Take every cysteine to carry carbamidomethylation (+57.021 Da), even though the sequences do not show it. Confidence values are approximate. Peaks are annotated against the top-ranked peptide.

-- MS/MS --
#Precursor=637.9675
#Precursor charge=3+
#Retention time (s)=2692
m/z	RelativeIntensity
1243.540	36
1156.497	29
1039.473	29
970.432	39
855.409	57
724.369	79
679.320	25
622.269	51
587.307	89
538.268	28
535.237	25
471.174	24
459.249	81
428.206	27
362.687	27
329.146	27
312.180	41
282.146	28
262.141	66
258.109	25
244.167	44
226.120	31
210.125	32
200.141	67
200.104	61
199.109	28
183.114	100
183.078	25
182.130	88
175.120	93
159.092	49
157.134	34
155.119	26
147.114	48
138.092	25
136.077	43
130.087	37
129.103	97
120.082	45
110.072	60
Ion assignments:
y1 175.12
y4 587.31
y3 459.25
y5 724.37
a2 200.14
internal AQ 200.10
imm. H 110.07
y6 855.41
y10(2+) 622.27
imm. F 120.08
y2 312.18
y7 970.43
y10 1243.54
b2-H2O 210.13
y9 1156.50
b10-H2O 1039.47
b5-H2O 538.27
b3-NH3 282.15
y5(2+) 362.69
y6(2+) 428.21
internal AQE 329.15
internal QE 258.11
Proposed sequence: QVAQELSGEDMHQFHR
Assignment confidence: 99%
Chemical formula: C80H122N26O27S
Precursor error: +5.9 ppm
Backbone bonds with an ion: 9 of 15
From protein: Translin-associated protein X (TSNAX, Q99598)
Observed mass: 1910.881 Da

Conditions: Organism of origin: Homo sapiens. Ions fragmented via HCD.